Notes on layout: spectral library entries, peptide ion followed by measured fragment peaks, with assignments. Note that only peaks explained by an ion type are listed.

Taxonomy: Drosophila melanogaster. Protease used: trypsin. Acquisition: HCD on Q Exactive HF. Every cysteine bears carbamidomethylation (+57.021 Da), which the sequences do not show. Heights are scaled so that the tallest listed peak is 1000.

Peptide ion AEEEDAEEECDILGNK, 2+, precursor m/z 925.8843
129.103: 260 = y1-H2O
147.113: 207 = y1
173.092: 624 = a2
201.087: 1000 = b2
241.082: 439 = internal-EE-H2O
259.093: 402 = internal-EE
261.157: 159 = y2
312.119: 107 = b3-H2O
316.114: 169 = internal-EDA
318.177: 878 = y3
330.129: 383 = b3
356.109: 398 = internal-EED-H2O
370.124: 124 = internal-EEE-H2O
374.119: 195 = internal-EED
388.134: 132 = internal-EEE
431.261: 776 = y4
445.157: 123 = internal-EEDA
459.172: 141 = b4
544.345: 327 = y5
556.188: 230 = b5-H2O
574.200: 220 = b5
645.229: 117 = b6
659.371: 188 = y6
819.405: 372 = y7
948.449: 619 = y8
1059.476: 158 = y9-H2O
1077.490: 725 = y9
1188.529: 161 = y10-H2O
1206.529: 685 = y10
1277.565: 408 = y11
1392.589: 491 = y12
1521.628: 210 = y13
Confidence: secure, 99%

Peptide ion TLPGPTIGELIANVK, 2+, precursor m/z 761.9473
129.102: 95 = y1-H2O
130.086: 108 = y1-NH3
147.112: 185 = y1
155.082: 298 = internal-PG
187.144: 633 = a2
199.108: 180 = internal-PT
214.118: 232 = internal-NV
215.139: 103 = b2
431.260: 293 = y4
448.254: 260 = b5-H2O
466.268: 109 = b5
544.347: 89 = y5
577.845: 370 = y11^2
645.873: 99 = y13-H2O^2
654.883: 999 = y13^2
657.432: 96 = y6
786.469: 100 = y7
843.492: 1000 = y8
956.575: 377 = y9
1154.681: 182 = y11
1211.697: 227 = y12
1308.745: 279 = y13
Confidence: secure, 99%

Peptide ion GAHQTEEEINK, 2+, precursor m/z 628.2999
87.056: 143 = imm N
110.072: 1000 = imm H
129.103: 983 = y1-H2O
130.087: 335 = y1-NH3
147.113: 598 = y1
244.130: 304 = y2-NH3
248.116: 391 = b5^2
261.157: 740 = y2
266.125: 876 = b3
374.244: 128 = y3
394.185: 180 = b4
564.273: 344 = y9^2
632.327: 98 = y5
753.313: 101 = b7
862.411: 619 = y7
882.371: 411 = b8
990.476: 135 = y8
995.449: 110 = b9
Confidence: secure, 99%